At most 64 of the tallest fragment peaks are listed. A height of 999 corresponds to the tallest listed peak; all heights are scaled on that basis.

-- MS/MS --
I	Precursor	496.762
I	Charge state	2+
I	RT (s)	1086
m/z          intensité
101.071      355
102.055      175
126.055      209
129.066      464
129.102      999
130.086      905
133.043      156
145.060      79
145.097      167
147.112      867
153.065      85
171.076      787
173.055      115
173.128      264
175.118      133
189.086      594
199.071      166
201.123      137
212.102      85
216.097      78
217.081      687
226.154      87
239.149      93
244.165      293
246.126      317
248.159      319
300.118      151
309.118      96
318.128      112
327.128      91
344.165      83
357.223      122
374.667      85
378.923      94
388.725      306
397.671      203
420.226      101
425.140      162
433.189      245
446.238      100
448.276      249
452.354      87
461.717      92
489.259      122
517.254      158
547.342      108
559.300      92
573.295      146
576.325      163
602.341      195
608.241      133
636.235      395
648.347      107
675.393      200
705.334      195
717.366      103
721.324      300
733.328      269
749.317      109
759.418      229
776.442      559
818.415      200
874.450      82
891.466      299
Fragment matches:
ion	m/z
y1-H2O	129.102
y1-NH3	130.086
y1	147.112
b2	217.081
a2	189.086
y6	776.442
y6++	388.725
y7	891.466
b6	733.328
y6-NH3	759.418
y5	675.393
a6	705.334
b2-H2O	199.071
y4	576.325
int. TVRC[+57.0215]	517.254
C(cam) immonium	133.043
b3-H2O	300.118
b5	573.295
int. TVR	357.223
b3	318.128
y3	420.226
y7++	446.238
y4-NH3	559.300
Rank 1: TDTVRC[+57.0215]IK (99%)
Elemental formula: C40H73N13O14S; Backbone bonds with an ion: 7 of 7; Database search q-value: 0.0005; Residues the ladder does not order: none

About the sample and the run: The sample was taken from Equus caballus. Conditions of this sample: material: synovial fluid; extract: ProteoMiner depleted. Protein digestion was performed with trypsin. The experiment used Q Exactive as its mass spectrometer.